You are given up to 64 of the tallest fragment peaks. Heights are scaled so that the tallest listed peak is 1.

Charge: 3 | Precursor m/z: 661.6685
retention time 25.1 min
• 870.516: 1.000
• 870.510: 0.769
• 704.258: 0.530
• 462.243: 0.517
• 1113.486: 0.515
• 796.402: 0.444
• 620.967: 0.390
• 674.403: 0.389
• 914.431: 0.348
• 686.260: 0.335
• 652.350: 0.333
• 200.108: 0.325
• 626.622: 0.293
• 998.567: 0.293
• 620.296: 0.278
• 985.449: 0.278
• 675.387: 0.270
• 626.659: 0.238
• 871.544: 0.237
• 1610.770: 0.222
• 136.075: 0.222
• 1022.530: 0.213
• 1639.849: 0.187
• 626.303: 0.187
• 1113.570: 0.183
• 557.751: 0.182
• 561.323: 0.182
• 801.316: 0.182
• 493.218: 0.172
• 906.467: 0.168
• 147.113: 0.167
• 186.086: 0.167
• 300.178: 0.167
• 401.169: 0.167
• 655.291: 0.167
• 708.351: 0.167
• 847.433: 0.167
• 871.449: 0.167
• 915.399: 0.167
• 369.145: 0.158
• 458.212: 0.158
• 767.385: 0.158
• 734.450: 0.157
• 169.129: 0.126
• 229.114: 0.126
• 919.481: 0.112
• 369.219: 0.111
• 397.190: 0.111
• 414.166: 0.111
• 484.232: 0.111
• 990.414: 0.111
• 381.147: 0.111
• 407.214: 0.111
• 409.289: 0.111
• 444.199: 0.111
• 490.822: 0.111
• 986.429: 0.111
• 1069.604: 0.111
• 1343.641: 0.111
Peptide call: YHGGSDSPLAQPVIVPMSK
Conf.: 90%
Not ruled out: nothing close
Molecular formula: C88H139N23O27S
Calculated monoisotopic mass: 1981.9931 Da
Error: -4.8 ppm
Explained intensity: 36%
Protein: CDC50 family protein, LEM3 family (X801_08682, A0A1S8WM47)
Order not fixed by the main ion series: Y1-S7, P12-V13, I14-V15, P16-S18
Ion assignments: 136.075 [imm. Y] | 147.113 [y1] | 401.169 [b8²⁺] | 462.243 [y4] | 493.218 [b10²⁺] | 674.403 [y6] | 675.387 [y13-NH3²⁺] | 686.260 [b7-H2O] | 704.258 [b7] | 801.316 [b8] | 870.510 [y8] | 985.449 [b10] | 998.567 [y9] | 1069.604 [y10] | 1113.486 [b11]

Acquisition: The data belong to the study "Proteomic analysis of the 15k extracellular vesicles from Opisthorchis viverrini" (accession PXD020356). Species sampled: Opisthorchis viverrini. The sample: material: extracellular vesicles pelleting at 15,000 g (microvesicles); extract: EV cargo (luminal) proteins. Proteolysis: trypsin. The mass spectrometer used for acquisition was TripleTOF 6600.